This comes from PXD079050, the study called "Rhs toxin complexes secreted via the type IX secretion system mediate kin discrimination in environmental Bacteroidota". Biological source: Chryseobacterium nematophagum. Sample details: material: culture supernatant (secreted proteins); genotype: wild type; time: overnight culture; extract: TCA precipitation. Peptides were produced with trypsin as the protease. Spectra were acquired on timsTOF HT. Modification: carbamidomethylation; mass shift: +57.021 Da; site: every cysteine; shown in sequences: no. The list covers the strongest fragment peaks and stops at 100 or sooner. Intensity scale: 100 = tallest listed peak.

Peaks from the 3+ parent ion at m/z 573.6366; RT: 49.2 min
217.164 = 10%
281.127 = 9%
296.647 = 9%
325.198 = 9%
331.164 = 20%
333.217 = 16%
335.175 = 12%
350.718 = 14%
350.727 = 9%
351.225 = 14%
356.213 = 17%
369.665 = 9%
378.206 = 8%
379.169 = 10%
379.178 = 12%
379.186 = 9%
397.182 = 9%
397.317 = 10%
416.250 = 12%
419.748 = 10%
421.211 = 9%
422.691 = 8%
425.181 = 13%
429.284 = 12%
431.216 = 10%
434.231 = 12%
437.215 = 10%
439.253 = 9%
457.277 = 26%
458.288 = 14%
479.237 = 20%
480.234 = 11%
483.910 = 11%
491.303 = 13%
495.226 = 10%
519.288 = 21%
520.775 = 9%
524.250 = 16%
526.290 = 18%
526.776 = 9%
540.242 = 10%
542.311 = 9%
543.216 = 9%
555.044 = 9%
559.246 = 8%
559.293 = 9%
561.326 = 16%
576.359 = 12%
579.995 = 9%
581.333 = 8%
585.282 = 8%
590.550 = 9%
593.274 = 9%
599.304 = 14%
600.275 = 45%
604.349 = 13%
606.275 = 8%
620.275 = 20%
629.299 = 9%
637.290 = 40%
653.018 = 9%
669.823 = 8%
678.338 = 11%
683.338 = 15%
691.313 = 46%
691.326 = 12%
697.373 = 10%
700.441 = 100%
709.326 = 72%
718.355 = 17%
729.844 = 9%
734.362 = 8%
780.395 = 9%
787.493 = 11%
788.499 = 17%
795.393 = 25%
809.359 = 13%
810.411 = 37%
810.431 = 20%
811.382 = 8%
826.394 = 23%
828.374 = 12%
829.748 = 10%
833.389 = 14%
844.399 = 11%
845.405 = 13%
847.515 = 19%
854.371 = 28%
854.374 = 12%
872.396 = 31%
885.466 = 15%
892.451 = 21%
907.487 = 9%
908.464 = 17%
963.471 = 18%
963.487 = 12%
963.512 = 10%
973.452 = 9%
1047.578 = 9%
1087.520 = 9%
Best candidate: ETGHVNAYFPLFVPK (confidence 0.90)
Molecular formula: C83H119N19O21
Share of listed intensity explained: 19%
Bond coverage: 5 of 14
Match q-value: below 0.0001
Protein: Proline--tRNA ligase (proS, A0A3M7TMM7)
Protein's organism: Chryseobacterium nematophagum
Precursor neutral mass: 1717.888 Da
Ion assignments:
350.727,y6(2+)
425.181,b4
524.250,b5
691.326,b7-H2O
700.441,y6
709.326,b7
844.399,a8
847.515,y7
872.396,b8